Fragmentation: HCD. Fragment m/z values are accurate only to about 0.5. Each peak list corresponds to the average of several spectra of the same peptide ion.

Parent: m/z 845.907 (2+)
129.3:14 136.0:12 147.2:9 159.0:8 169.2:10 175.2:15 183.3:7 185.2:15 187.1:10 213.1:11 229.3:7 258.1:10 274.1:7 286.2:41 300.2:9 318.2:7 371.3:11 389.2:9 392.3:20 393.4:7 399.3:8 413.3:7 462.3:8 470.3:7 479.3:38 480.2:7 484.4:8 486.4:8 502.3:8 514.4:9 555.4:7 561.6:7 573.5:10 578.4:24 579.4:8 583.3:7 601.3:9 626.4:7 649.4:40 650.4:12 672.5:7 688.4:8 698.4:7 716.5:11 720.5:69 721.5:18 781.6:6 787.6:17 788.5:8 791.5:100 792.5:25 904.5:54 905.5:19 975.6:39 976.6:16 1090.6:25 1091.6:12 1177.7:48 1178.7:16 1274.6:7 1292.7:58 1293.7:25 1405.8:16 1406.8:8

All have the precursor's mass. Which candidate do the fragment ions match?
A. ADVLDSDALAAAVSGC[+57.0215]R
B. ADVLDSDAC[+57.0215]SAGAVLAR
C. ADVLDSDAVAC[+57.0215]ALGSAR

A: ADVLDSDALAAAVSGC[+57.0215]R. Matched b and y ions: 20 for A, 14 for B and 14 for C.

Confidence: 99%
Fragment matches:
- a2, 159.0
- b2-H2O, 169.2
- y1, 175.2
- b2, 187.1
- a3, 258.1
- b3, 286.2
- y2-NH3, 318.2
- a4, 371.3
- y3, 392.3
- y3 M+1, 393.4
- b4, 399.3
- y4-NH3, 462.3
- y4, 479.3
- y4 M+1, 480.2
- a5, 486.4
- b5, 514.4
- a6, 573.5
- y5, 578.4
- y5 M+1, 579.4
- b6-H2O, 583.3
- b6, 601.3
- y6, 649.4
- y6 M+1, 650.4
- a7, 688.4
- b7-H2O, 698.4
- b7, 716.5
- y7, 720.5
- y7 M+1, 721.5
- b8, 787.6
- b8 M+1, 788.5
- y8, 791.5
- y8 M+1, 792.5
- y9, 904.5
- y9 M+1, 905.5
- y10, 975.6
- y10 M+1, 976.6
- y11, 1090.6
- y11 M+1, 1091.6
- y12, 1177.7
- y12 M+1, 1178.7
- y13-H2O, 1274.6
- y13, 1292.7
- y13 M+1, 1293.7
- y14, 1405.8
- y14 M+1, 1406.8